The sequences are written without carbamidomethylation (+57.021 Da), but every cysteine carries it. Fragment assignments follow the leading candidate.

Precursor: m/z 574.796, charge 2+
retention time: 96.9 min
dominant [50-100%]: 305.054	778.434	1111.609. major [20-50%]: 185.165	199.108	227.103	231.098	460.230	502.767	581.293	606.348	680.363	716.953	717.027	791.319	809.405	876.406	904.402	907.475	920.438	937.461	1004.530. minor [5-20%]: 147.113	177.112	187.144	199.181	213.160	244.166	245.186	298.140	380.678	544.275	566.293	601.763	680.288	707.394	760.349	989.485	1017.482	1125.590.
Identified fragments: 245.186 y2, 606.348 y5, 707.394 y6, 778.434 y7, 907.475 y8, 1004.530 y9, 791.319 b8, 904.402 b9, 1017.482 b10, 876.406 a9, 298.140 int(PEA)
Proposed peptide: GSPEATPELLL with a sodium ion in place of a proton (+21.982 Da) (unlocalised)
Confidence: 90%

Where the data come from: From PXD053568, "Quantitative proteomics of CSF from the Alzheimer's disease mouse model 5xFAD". Sample organism: Mus musculus. Proteins were proteolysed with trypsin. The instrument in this experiment was Q Exactive HF; ions were fragmented by HCD.